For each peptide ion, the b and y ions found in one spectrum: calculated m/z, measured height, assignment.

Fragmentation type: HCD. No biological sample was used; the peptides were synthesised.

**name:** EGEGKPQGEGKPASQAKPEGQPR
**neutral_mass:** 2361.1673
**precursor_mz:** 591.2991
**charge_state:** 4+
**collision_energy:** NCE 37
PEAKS
175.119	1 y1
187.071	8 b2
272.172	4 y2
342.177	18 y6(2+)
400.230	1 y3
406.225	3 y7(2+)
422.558	5 y12(3+)
441.743	1 y8(2+)
457.252	17 y4
501.230	1 b5
505.773	2 y9(2+)
546.285	1 y16(3+)
549.289	7 y10(2+)
584.807	6 y11(2+)
586.294	11 y5
592.967	4 b18(3+)
621.322	8 y18(3+)
633.333	26 y12(2+)
676.826	1 b14(2+)
683.347	100 y6
725.892	2 y14(2+)
726.042	1 y21(3+)
745.049	1 y22(3+)
783.363	1 b8
790.413	1 y15(2+)
811.442	10 y7
818.924	3 y16(2+)
840.421	1 b17(2+)
882.479	10 y8
931.479	4 y18(2+)
1010.538	2 y9
1097.570	2 y10
1265.660	3 y12
END

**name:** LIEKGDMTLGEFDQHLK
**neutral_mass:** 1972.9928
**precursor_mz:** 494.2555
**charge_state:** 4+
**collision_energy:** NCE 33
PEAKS
147.113	80 y1
227.175	56 b2
260.197	34 y2
394.205	53 b7(2+)
394.208	53 y6(2+)
397.256	28 y3
458.730	10 y7(2+)
487.241	58 y8(2+)
525.314	34 y4
543.783	34 y9(2+)
640.341	60 y5
656.361	31 b6
745.851	13 y13(2+)
787.402	91 b7
787.410	91 y6
888.450	20 b8
916.452	23 y7
973.474	100 y8
1086.558	10 y9
END

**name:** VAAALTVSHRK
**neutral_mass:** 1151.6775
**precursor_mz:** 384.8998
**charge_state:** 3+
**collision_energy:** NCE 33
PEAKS
147.113	9 y1
171.113	41 b2
220.640	1 y3(2+)
242.150	8 b3
264.156	6 y4(2+)
303.214	9 y2
313.187	3 b4
313.690	10 y5(2+)
364.214	34 y6(2+)
420.756	32 y7(2+)
440.273	19 y3
456.275	25 y8(2+)
491.793	24 y9(2+)
527.305	100 y4
527.312	100 y10(2+)
626.373	54 y5
713.419	2 b8
727.421	96 y6
840.505	24 y7
911.542	11 y8
982.579	1 y9
END

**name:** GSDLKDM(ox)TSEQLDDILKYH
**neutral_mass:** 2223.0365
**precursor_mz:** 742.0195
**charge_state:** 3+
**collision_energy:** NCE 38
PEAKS
145.061	8 b2
156.077	100 y1
260.088	15 b3
319.140	34 y2
373.172	6 b4
394.719	2 y6(2+)
447.235	20 y3
501.267	2 b5
560.319	13 y4
616.294	8 b6
673.403	4 y5
763.329	4 b7
788.430	4 y6
864.377	2 b8
903.457	8 y7
951.409	2 b9
END

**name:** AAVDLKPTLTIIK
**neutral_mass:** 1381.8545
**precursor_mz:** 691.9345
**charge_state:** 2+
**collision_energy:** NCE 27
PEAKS
143.081	12 b2
147.113	18 y1
242.150	8 b3
260.197	24 y2
357.177	31 b4
373.281	5 y3
457.308	3 y8(2+)
470.261	29 b5
474.329	5 y4
505.798	3 b10(2+)
513.850	9 y9(2+)
562.340	2 b11(2+)
571.363	20 y10(2+)
587.413	2 y5
598.356	6 b6
618.882	1 b12(2+)
620.897	33 y11(2+)
656.416	10 y12(2+)
688.460	2 y6
695.409	1 b7
785.513	100 y7
796.456	1 b8
909.540	5 b9
913.608	34 y8
1010.588	15 b10
1026.692	15 y9
1123.672	20 b11
1141.719	19 y10
1236.756	10 b12
1240.787	3 y11
END

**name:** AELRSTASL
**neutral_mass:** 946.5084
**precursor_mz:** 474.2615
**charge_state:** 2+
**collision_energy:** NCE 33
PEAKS
132.102	100 y1
201.087	29 b2
219.134	100 y2
279.156	1 b5(2+)
290.171	2 y3
314.171	2 b3
329.680	2 b6(2+)
408.714	2 b8(2+)
470.272	13 b4
557.304	6 b5
634.352	14 y6
658.352	33 b6
729.389	83 b7
747.436	40 y7
816.421	54 b8
876.479	5 y8
END

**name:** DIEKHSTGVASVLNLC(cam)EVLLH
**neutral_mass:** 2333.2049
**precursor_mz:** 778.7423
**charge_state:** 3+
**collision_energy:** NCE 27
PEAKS
156.077	48 y1
229.118	18 b2
269.161	20 y2
358.161	10 b3
382.245	28 y3
385.697	5 y6(2+)
481.313	11 y4
484.246	25 b9(2+)
499.260	6 y8(2+)
519.764	39 b10(2+)
555.802	21 y9(2+)
563.280	77 b11(2+)
610.356	16 y5
612.815	77 b12(2+)
648.853	6 y11(2+)
669.357	57 b13(2+)
726.378	46 b14(2+)
770.387	88 y6
782.920	31 b15(2+)
883.471	38 y7
927.457	11 b17(2+)
967.484	17 b9
976.991	13 b18(2+)
997.514	100 y8
1033.533	8 b19(2+)
1038.521	11 b10
1110.598	57 y9
1125.553	9 b11
1209.666	9 y10
1224.622	17 b12
END

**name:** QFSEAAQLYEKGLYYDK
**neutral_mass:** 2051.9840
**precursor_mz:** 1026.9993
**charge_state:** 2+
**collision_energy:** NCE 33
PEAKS
147.113	32 y1
262.140	66 y2
276.134	53 b2
363.166	22 b3
425.203	71 y3
492.209	16 b4
563.246	14 b5
588.266	77 y4
634.283	21 b6
701.350	24 y5
710.361	4 y11(2+)
745.880	13 y12(2+)
758.372	92 y6
762.342	14 b7
781.398	14 y13(2+)
845.920	5 y14(2+)
875.426	5 b8
886.467	69 y7
889.436	23 y15(2+)
953.947	4 b16(2+)
962.970	14 y16(2+)
1015.509	46 y8
1178.573	100 y9
1291.657	68 y10
1419.715	37 y11
1490.753	41 y12
1561.790	21 y13
1690.832	5 y14
1777.864	13 y15
END

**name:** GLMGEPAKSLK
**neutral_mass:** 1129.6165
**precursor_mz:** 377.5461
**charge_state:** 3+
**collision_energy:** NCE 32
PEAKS
147.113	51 y1
171.113	22 b2
260.197	5 y2
322.211	59 y6(2+)
347.229	26 y3
359.175	2 b4
415.243	7 y8(2+)
436.221	6 b9(2+)
475.324	17 y4
480.763	7 y9(2+)
546.361	17 y5
643.414	100 y6
829.478	28 y8
871.434	12 b9
END

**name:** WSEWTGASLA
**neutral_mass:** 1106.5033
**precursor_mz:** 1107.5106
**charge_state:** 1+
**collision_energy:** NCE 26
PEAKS
274.119	16 b2
290.171	11 y3
403.161	92 b3
519.277	78 y6
589.241	46 b4
690.288	77 b5
705.357	43 y7
747.310	28 b6
818.347	100 b7
905.379	52 b8
1018.463	55 b9
END

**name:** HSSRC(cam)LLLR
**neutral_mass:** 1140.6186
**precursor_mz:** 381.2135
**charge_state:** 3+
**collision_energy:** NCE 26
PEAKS
175.119	8 y1
201.147	1 y3(2+)
225.098	3 b2
234.619	2 b4(2+)
288.203	4 y2
312.130	1 b3
314.635	1 b5(2+)
337.705	1 y5(2+)
371.177	3 b6(2+)
401.287	7 y3
415.755	1 y6(2+)
427.719	5 b7(2+)
459.271	16 y7(2+)
468.231	1 b4
484.261	2 b8(2+)
502.787	100 y8(2+)
514.371	4 y4
674.402	4 y5
741.346	1 b6
854.430	1 b7
END

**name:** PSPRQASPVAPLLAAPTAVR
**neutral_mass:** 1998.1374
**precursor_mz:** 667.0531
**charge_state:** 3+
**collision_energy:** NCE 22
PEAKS
411.217	7 b8(2+)
460.751	13 b9(2+)
496.270	73 b10(2+)
504.814	100 y10(2+)
540.332	21 y11(2+)
543.325	65 y5
544.796	31 b11(2+)
566.305	6 b5
601.338	59 b12(2+)
614.362	55 y6
657.880	62 b13(2+)
685.399	91 y7
693.399	48 b14(2+)
724.374	18 b7
728.917	23 b15(2+)
798.483	40 y8
920.495	20 b9
991.532	77 b10
1008.620	41 y10
END